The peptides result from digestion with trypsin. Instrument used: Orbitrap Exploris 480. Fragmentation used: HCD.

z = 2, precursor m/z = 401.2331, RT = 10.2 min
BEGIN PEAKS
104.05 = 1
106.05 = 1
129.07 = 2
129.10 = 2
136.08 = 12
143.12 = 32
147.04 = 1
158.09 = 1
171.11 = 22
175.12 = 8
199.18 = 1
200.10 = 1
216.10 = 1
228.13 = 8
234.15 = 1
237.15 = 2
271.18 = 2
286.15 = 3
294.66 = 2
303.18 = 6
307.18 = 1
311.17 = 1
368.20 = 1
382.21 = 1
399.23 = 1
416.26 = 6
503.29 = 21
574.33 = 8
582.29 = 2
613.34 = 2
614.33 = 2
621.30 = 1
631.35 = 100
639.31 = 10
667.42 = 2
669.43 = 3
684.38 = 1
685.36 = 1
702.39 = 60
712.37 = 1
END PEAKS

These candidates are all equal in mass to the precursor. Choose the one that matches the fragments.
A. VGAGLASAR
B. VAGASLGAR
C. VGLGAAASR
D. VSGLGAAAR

Choose B, VAGASLGAR. Matched b and y ions: 4 for A, 9 for B, 2 for C and 2 for D.

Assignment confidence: very strong, 99%
Marked peaks: 129.07 [AG internal]; 143.12 [a2]; 158.09 [y1-NH3]; 171.11 [b2]; 175.12 [y1]; 200.10 [AGA internal]; 216.10 [GAS internal]; 228.13 [b3]; 286.15 [y3-NH3]; 303.18 [y3]; 307.18 [y7-H2O++]; 368.20 [b5-H2O]; 399.23 [y4-NH3]; 416.26 [y4]; 503.29 [y5]; 574.33 [y6]; 613.34 [y7-H2O]; 614.33 [y7-NH3]; 631.35 [y7]; 684.38 [y8-H2O]; 685.36 [y8-NH3]; 702.39 [y8]